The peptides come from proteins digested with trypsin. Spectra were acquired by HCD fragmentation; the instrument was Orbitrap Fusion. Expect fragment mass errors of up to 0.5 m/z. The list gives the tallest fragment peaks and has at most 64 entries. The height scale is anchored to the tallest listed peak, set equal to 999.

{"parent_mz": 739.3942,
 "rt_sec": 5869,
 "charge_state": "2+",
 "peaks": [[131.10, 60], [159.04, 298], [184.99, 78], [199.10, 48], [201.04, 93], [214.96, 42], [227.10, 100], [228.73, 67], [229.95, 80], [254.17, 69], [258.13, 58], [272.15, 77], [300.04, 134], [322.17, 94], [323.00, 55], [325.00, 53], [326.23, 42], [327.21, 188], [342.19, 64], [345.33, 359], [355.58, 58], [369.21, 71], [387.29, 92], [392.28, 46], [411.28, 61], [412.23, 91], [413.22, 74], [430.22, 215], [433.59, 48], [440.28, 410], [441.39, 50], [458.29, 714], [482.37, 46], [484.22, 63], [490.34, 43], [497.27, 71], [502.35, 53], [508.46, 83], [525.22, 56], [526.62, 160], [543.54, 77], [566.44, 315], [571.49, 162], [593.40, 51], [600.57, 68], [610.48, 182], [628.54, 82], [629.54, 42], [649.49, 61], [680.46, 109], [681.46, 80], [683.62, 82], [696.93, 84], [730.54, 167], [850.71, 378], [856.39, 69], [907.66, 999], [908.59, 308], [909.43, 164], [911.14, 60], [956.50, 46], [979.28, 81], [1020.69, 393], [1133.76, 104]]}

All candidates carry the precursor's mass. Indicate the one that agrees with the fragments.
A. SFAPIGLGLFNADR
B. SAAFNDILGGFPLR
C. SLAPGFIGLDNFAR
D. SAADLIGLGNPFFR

SAADLIGLGNPFFR, candidate D.

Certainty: confident, 99%
Interpreted peaks: {"a2": 131.10, "b2": 159.04, "y2": 322.17, "b4-H2O": 327.21, "b4": 345.33, "a5": 430.22, "b5-H2O": 440.28, "b5-H2O+i": 441.39, "b5": 458.29, "a6": 543.54, "y4": 566.44, "b6": 571.49, "b7-H2O": 610.48, "b7": 628.54, "b7+i": 629.54, "y5": 680.46, "prec-H2O(2+)": 730.54, "y7": 850.71, "y8": 907.66, "y8+i": 908.59, "y9": 1020.69, "y10": 1133.76}